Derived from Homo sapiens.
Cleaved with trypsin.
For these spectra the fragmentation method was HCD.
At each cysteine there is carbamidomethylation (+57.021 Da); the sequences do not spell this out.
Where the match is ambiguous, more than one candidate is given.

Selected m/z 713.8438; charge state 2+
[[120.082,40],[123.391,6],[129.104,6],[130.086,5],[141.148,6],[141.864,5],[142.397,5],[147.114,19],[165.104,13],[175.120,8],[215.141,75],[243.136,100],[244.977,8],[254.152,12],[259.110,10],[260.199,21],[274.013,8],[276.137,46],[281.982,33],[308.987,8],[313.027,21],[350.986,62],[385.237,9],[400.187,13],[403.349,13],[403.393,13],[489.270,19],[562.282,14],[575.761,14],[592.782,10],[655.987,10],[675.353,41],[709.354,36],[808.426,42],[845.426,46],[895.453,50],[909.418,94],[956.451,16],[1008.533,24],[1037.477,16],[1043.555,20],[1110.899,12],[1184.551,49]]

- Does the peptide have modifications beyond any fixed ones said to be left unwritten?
  Yes, the peptide is modified: oxidation on M6.

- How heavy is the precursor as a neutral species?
  1425.673 Da [(m/z − 1.00728) × 2].

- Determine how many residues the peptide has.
  The peptide has 11 residues.

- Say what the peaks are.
  y1 (147.114), y2 (260.199), y4 (489.270), y5 (675.353), y7 (909.418), y8 (1037.477), y9 (1184.551), y9^2+ (592.782), b2 (243.136), y1-H2O (129.104), y1-NH3 (130.086), y7-CH4SO (845.426), a2 (215.141), internal-FQ (276.137), Imm-F (120.082)

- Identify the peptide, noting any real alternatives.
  {"LEFQSM(+15.99)WNDLK": 0.99}